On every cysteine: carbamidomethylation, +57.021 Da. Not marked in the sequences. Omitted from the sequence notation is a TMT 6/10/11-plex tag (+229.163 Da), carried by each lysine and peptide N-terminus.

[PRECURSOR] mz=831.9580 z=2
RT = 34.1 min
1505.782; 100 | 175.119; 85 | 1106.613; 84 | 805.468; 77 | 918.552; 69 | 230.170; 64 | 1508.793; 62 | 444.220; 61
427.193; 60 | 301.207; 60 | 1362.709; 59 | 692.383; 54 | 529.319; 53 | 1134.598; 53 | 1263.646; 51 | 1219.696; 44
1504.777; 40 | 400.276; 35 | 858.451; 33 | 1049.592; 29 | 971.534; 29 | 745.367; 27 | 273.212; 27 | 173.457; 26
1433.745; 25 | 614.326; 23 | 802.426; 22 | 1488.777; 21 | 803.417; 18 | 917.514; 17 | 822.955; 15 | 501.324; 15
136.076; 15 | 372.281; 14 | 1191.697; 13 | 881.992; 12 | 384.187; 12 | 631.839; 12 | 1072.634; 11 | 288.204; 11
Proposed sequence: AVEYLLMGIPGDR
Confidence in the match: 0.99
Chemical formula: C72[13C]4H124N17[15N]O21S; Calculated mass: 1661.9014 Da; Intensity explained: 75%; Source protein: UV excision repair protein RAD23 homolog B (RAD23B, P54727); Organism: Homo sapiens; Residues whose order the peaks leave open: P10-D12
Peak identities: 136.076 is Y immonium, 175.119 is y1, 230.170 is cleaved tag, 273.212 is a1, 301.207 is b1, 372.281 is a2, 400.276 is b2, 427.193 is y4-NH3, 444.220 is y4, 501.324 is a3, 529.319 is b3, 614.326 is y6, 692.383 is b4, 745.367 is y7, 805.468 is b5, 822.955 is precursor-H2O(2+), 858.451 is y8, 918.552 is b6, 971.534 is y9, 1049.592 is b7, 1106.613 is b8, 1134.598 is y10, 1191.697 is a9, 1219.696 is b9, 1263.646 is y11, 1362.709 is y12

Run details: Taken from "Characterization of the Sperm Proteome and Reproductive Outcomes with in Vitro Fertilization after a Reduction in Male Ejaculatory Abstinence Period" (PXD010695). This one is from Homo sapiens. Sample conditions: material: sperm from semen; clinical group: normal. The proteins underwent trypsin digestion. The fragmentation method was HCD, and the measurements were made on Orbitrap Fusion.